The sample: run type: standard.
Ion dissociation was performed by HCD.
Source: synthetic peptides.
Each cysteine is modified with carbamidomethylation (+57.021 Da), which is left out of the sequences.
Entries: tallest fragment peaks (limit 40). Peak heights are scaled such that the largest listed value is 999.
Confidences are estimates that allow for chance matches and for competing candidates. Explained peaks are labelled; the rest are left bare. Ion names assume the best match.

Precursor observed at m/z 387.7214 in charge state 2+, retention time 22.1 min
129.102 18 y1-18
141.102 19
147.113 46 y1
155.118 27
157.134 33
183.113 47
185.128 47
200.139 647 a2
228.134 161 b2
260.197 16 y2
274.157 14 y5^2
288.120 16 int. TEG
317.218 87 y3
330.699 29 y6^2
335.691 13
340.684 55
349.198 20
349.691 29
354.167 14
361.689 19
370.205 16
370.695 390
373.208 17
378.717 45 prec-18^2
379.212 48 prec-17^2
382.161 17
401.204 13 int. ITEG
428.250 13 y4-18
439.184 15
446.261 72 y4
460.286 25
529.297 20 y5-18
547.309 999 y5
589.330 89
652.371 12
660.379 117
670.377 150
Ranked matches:
1) NITEGLK: 0.99
Cleavages seen: 6 of 6
Measured neutral mass: 773.428 Da